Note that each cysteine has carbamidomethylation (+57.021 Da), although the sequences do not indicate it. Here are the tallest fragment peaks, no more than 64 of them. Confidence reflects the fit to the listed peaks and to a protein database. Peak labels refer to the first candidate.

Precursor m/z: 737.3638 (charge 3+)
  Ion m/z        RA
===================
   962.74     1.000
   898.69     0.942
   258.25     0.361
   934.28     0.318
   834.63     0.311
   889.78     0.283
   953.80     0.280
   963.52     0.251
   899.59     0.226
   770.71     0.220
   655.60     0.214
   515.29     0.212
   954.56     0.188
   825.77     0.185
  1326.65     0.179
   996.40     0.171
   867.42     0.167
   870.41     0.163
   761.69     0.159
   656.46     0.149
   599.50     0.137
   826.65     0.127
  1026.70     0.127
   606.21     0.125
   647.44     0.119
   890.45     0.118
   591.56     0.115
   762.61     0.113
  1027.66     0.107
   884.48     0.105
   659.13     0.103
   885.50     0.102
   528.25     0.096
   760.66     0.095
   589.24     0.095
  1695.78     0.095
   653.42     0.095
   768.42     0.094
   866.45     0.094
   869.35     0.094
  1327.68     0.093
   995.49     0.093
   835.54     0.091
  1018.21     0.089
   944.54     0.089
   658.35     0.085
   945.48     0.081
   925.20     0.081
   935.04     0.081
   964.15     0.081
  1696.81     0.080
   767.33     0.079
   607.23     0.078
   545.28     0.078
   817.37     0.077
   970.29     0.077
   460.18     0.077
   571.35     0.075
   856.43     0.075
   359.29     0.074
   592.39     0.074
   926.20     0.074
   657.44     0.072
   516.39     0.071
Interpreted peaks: y4 (515.29), y4^2 (258.25), y14^2 (770.71), y15^2 (834.63), y16^2 (870.41), y17^2 (898.69), y17^3 (599.50), y18^2 (934.28), y19^2 (962.74), y20^2 (1026.70), b18 (1695.78), b20^2 (970.29), y7-NH3 (866.45), y18-H2O^2 (925.20), b8-H2O (653.42), b14-H2O^2 or y11^2 (591.56), b15-H2O^2 or y12^2 (655.60), y4+i (516.39), b18+i (1696.81)
Interpretation: SAQGAGAQQTQGGGQRPDSRPR (0.99)
Precursor mass error: -0.0 ppm
Matched intensity: 47%
Bond coverage: 9 of 21
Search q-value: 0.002
Species: Bdellovibrio bacteriovorus
Order not shown by the fragments: S1-A2, Q9-D18, S19-R20, P21-R22

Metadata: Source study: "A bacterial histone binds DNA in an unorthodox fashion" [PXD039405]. Sample details: organism: Bdellovibrio bacteriovorus; material: cells; extract: sucrose gradient top fraction (soluble cytosolic proteins); method: LTQ Orbitrap Velos, CID, 120 min stepped gradient. Digestion enzyme: trypsin. The spectra were recorded with CID fragmentation. Fragment masses are of low resolution, good to about 0.5 m/z.